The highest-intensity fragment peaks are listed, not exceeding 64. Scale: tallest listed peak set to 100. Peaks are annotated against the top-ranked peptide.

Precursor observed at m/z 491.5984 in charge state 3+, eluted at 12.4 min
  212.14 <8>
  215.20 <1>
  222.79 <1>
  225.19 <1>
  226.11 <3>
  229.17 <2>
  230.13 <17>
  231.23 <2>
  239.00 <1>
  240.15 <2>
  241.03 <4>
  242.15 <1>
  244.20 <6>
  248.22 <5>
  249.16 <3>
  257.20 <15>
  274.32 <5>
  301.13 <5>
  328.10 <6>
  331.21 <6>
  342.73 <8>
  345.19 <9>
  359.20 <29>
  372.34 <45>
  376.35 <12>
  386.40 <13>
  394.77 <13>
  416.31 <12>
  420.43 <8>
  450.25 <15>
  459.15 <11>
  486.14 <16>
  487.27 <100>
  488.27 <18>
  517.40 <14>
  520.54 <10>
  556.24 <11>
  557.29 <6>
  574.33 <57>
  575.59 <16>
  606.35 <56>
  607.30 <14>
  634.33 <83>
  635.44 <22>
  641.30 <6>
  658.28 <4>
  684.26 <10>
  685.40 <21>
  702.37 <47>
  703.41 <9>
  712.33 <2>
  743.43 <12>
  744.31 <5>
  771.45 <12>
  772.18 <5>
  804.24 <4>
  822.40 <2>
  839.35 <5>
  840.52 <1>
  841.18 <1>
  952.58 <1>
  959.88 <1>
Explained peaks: 274.32 [y2], 345.19 [y3], 416.31 [y4], 517.40 [y5], 574.33 [y6], 702.37 [y7], 839.35 [y8], 420.43 [y8++], 372.34 [y10+++], 359.20 [b1], 487.27 [b2], 634.33 [b3], 771.45 [b4], 386.40 [b4++], 450.25 [b5++], 257.20 [y2-NH3], 328.10 [y3-NH3], 685.40 [y7-NH3], 342.73 [y7-H2O++], 331.21 [a1], 606.35 [a3], 743.43 [a4], 488.27 [b2 13C], 635.44 [b3 13C], 703.41 [y7 13C], 840.52 [y8 13C]
Best match: (tmt)-EQFHQGTAAVR, 99%
Molecular formula: C61[13C]4H102N19[15N]O19 | Calculated mass: 1471.7735 Da | Cleavages seen: 9 of 10 | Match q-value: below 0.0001 | Stretches of unproven order: V10-R11

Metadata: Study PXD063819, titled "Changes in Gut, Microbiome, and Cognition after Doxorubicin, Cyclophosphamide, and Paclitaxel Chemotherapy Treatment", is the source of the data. Origin (species): Mus musculus. The sample was digested using trypsin. The mass spectrometer used for acquisition was Orbitrap Eclipse. Fragments were measured at unit resolution, so match them within 0.5 m/z.